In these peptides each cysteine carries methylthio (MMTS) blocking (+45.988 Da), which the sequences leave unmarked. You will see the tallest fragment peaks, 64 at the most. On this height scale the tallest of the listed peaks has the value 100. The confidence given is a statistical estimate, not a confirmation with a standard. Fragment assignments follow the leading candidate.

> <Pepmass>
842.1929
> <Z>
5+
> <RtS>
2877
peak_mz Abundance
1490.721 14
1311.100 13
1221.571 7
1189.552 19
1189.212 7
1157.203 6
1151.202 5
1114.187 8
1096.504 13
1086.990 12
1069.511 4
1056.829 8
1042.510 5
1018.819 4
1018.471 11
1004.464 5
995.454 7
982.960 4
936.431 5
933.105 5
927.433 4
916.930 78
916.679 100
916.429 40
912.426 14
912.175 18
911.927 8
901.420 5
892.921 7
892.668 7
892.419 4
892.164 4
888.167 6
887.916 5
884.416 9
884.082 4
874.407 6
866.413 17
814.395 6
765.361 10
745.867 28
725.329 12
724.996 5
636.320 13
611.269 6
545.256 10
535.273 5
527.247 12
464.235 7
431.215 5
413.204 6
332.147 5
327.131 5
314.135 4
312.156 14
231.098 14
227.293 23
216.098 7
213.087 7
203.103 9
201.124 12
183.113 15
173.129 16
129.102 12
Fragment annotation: 464.24 (y4) | 535.27 (y5 +A) | 636.32 (y6 +T) | 765.36 (y7 +E) | 866.41 (y8 +T) | 995.45 (y9 +E) | 1096.50 (y10 +T) | 1490.72 (y14) | 745.87 (y14 2+) | 814.40 (y15 2+ +H) | 982.96 (y18 2+ +AEH) | 1018.47 (y19 2+ +A) | 1311.10 (y24 2+) | 874.41 (y24 3+) | 1189.21 (y33 3+) | 1221.57 (y34 3+ +P) | 201.12 (b2 +VT) | 431.22 (b4 +ET) | 545.26 (b5 +N) | 129.10 (y1-H2O) | 1189.55 (y22-NH3 2+) | 183.11 (b2-H2O) | 312.16 (b3-H2O) | 413.20 (b4-H2O) | 527.25 (b5-H2O) | 173.13 (a2) | 314.14 (int TET-H2O) | 332.15 (int TET) | 611.27 (int PPETAD)
Suggested sequence: VTETNPPETADTTTKPEEETAAEHHPPTVTETETASTEK
Match probability: 90%
Runners-up: none in contention
Mods: none
Molecular formula: C175H276N46O74
Calculated monoisotopic mass: 4205.9248 Da
Mass error: +0.8 ppm
Bonds covered: 16 of 38
Neutral mass: 4205.928 Da

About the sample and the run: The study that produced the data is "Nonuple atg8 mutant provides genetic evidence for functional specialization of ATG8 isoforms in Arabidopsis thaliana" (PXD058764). The sample under study is from Arabidopsis thaliana. Recorded for this sample: strain: Col-0; material: seedlings, 7-day-old; extract: streptavidin pull-down of biotinylated proteins, on-bead trypsin digest. For digestion, trypsin was used. The peptide ions were fragmented by HCD; the mass spectrometer was Orbitrap Exploris 480.